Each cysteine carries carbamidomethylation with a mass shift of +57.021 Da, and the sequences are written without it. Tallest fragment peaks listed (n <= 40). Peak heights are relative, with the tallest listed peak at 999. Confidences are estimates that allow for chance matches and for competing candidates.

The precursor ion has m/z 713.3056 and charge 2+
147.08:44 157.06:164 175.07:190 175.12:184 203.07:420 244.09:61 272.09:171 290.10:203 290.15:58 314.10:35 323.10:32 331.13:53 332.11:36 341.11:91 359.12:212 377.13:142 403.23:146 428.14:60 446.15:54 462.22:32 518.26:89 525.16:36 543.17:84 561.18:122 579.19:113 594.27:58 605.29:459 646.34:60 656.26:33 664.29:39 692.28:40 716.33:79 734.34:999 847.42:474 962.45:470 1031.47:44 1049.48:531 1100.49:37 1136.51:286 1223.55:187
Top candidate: SDSSSDIESDLDR (0.99)
Chemical formula: C54H88N16O29 | Calculated mass: 1424.5903 Da | Backbone bonds with an ion: 11 of 12 | From protein: Dual specificity protein phosphatase 6 (DUSP6, Q16828) | Position in protein: 174-186 | Species: Homo sapiens | Neutral mass: 1424.597 Da
Ion assignments:
  175.12 y1+
  290.15 y2+
  403.23 y3+
  518.26 y4+
  605.29 y5+
  734.34 y6+
  847.42 y7+
  962.45 y8+
  1049.48 y9+
  1136.51 y10+
  1223.55 y11+
  203.07 b2+
  290.10 b3+
  377.13 b4+
  579.19 b6+
  692.28 b7+
  716.33 y6-H2O+
  1031.47 y9-H2O+
  272.09 b3-H2O+
  359.12 b4-H2O+
  446.15 b5-H2O+
  561.18 b6-H2O+
  175.07 a2+
  664.29 a7+
  314.10 internal ESD-H2O
  332.11 internal ESD

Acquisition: This one is from Homo sapiens. Fragmentation: HCD.